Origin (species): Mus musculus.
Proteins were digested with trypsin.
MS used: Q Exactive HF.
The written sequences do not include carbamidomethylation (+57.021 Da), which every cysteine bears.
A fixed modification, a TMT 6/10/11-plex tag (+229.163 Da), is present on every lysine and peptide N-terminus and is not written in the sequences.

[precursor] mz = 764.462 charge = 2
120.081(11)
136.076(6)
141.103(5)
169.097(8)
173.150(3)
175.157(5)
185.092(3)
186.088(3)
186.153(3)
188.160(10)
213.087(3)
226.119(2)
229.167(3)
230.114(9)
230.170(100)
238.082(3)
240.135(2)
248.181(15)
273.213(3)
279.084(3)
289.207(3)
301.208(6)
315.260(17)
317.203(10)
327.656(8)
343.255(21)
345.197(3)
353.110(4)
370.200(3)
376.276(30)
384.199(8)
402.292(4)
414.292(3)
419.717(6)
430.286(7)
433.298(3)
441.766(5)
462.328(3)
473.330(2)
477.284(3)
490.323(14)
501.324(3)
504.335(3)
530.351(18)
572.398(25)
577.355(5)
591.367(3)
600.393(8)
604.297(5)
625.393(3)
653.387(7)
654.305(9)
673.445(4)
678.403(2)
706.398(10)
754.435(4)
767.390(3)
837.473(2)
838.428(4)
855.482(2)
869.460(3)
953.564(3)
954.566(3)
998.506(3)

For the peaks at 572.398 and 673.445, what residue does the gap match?
The gap is 101.047, which matches threonine (T), residue mass 101.048.

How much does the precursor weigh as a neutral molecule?
First m/z − 1.00728, then × 2: 1526.909 Da.

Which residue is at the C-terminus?
Lysine, symbol K.

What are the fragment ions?
376.276,y1
572.398,y3
673.445,y4
343.255,b1
490.323,b2
653.387,b3
754.435,b4
855.482,b5
837.473,b5-18
315.260,a1
462.328,a2
625.393,a3
120.081,Imm-F
136.076,Imm-Y
230.170,cleaved tag

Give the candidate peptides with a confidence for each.
  IFYTTTPVK, 0.99

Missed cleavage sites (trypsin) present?
No missed cleavages.

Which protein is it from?
Endoribonuclease LACTB2 (Lactb2, Q99KR3), residues 274 to 282.

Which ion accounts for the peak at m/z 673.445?
That's y4 at m/z 673.445, in other words the last 4 residues (TPVK), charge 1+.

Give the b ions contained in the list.
b1, b2, b3, b4 and b5.